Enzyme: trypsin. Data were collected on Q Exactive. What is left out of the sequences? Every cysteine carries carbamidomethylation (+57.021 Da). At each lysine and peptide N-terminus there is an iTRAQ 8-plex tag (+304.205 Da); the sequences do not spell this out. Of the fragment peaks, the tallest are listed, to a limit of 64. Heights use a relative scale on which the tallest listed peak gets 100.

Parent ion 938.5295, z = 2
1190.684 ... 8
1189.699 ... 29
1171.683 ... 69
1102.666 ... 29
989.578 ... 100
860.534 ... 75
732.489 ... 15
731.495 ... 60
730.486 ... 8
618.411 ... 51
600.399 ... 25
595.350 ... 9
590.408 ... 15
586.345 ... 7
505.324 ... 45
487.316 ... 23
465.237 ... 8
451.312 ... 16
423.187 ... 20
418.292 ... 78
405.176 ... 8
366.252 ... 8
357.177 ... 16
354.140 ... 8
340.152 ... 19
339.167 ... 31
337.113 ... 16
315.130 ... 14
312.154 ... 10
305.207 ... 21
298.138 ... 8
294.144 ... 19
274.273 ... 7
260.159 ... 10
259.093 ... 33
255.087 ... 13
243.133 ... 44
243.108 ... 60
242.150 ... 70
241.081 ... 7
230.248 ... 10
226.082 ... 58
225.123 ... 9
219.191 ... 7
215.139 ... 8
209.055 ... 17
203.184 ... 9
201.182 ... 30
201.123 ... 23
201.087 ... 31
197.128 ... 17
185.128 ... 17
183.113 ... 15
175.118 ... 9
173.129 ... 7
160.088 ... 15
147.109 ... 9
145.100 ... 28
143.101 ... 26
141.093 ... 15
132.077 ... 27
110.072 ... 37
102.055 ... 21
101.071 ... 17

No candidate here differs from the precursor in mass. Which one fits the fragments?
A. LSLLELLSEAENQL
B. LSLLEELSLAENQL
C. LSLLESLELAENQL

B
Number of matched b and y ions: 6 for A, 9 for B and 7 for C.

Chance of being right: 99%
Identified fragments:
Imm-Q	101.071
Imm-E	102.055
SL-28 internal	173.129
SL-18 internal	183.113
LA internal	185.128
AE internal	201.087
SL internal	201.123
EE-18 internal	241.081
y2-18	242.150
NQ internal	243.108
y2-17	243.133
EE internal	259.093
y2	260.159
AEN internal	315.130
y3-17	357.177
b1	418.292
b2-18	487.316
b2	505.324
a3	590.408
b3-18	600.399
b3	618.411
b4	731.495
b5	860.534
b6	989.578
b7	1102.666
b8-18	1171.683
b8	1189.699